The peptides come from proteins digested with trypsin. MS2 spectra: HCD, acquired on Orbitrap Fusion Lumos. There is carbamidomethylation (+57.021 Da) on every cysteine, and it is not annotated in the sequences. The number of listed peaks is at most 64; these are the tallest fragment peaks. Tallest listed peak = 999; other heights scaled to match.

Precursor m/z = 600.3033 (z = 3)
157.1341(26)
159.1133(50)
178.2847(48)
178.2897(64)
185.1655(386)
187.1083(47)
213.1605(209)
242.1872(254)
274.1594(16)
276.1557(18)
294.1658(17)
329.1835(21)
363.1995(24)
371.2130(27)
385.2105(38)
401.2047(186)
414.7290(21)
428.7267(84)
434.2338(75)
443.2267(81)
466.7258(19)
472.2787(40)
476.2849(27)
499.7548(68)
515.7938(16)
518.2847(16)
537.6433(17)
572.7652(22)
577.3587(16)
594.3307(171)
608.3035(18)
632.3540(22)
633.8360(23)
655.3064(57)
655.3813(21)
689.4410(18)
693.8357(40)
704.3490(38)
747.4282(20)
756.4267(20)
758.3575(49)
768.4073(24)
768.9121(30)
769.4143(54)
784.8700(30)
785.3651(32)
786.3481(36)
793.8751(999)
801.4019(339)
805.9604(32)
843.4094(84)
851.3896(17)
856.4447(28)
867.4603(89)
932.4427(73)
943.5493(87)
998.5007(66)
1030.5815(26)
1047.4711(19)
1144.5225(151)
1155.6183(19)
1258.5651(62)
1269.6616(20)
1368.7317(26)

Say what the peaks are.
185.1655 (a_2), 213.1605 (b_2), 276.1557 (y_2), 329.1835 (internal-AEK), 401.2047 (y_7++), 434.2338 (b_8++), 443.2267 (internal-AEKN), 466.7258 (y_8++), 499.7548 (b_9++), 518.2847 (y_4), 572.7652 (y_10++), 655.3813 (b_6), 693.8357 (y_12++), 704.3490 (y_6), 758.3575 (y_13++), 784.8700 (y_14-H2O++), 785.3651 (y_14-NH3++), 793.8751 (y_14++), 801.4019 (y_7), 843.4094 (y_15++), 867.4603 (b_8), 932.4427 (y_8), 998.5007 (b_9), 1047.4711 (y_9), 1144.5225 (y_10), 1258.5651 (y_11)

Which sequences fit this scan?
LVAEKNPDMPADELEK
Estimated confidence: firm
Other candidates: n/a

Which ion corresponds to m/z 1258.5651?
The signal at m/z 1258.5651 corresponds to y_11, namely the last 11 residues (NPDMPADELEK), charge 1+.

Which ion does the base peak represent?
The ion y_14++ accounts for m/z 793.8751: the last 14 residues (AEKNPDMPADELEK), charge 2+.

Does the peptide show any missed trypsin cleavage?
1: after K5.